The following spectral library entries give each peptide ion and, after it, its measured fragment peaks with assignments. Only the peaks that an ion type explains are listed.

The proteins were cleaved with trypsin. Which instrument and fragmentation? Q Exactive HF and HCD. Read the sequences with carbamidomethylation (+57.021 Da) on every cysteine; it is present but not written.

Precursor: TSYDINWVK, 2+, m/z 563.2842
ion 84.082: 20.4 = immonium K-NH3
ion 86.097: 74.8 = immonium L/I
ion 129.103: 24.7 = y1-H2O
ion 130.087: 15.9 = y1-NH3
ion 136.076: 100.0 = immonium Y
ion 147.113: 21.7 = y1
ion 159.092: 10.7 = immonium W
ion 161.092: 56.9 = a2
ion 171.076: 6.9 = b2-H2O
ion 189.088: 28.6 = b2
ion 223.108: 18.3 = int SY-CO
ion 228.133: 6.8 = int IN
ion 229.154: 8.3 = y2-NH3
ion 246.182: 8.5 = y2
ion 251.103: 6.2 = int SY
ion 301.130: 9.0 = int NW
ion 343.162: 9.6 = int DIN
ion 400.196: 6.0 = int NWV
ion 432.262: 11.7 = y3
ion 546.307: 10.9 = y4
ion 659.388: 10.9 = y5
ion 774.420: 24.2 = y6
ion 937.484: 15.2 = y7
Certainty: 99%